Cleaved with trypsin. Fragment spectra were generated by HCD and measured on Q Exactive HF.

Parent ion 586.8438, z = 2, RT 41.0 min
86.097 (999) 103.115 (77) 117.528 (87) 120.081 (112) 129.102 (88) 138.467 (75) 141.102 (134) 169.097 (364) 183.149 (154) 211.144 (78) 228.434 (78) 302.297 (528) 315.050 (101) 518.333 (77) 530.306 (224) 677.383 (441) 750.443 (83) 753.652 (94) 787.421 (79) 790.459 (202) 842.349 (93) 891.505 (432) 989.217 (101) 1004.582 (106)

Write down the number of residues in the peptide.
Residues: 11.

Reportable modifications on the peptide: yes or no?
None to report.

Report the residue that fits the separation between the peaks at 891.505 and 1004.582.
Taking the difference yields 113.077, in agreement with leucine or isoleucine (L/I), residue mass 113.084.

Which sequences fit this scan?
APITLFGLQGR (prob. 99%)

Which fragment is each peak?
y5 at 530.306 | y6 at 677.383 | y7 at 790.459 | y8 at 891.505 | y9 at 1004.582 | b2 at 169.097 | a2 at 141.102 | internal-PI-CO at 183.149 | internal-PI at 211.144 | imm. L/I at 86.097 | imm. F at 120.081

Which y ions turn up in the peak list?
y5, y6, y7, y8 and y9.

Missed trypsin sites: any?
None.

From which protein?
ATP synthase subunit 5, mitochondrial (G6F51_011788, A0A9P6XYY4, Rhizopus oryzae), residues 28 to 38.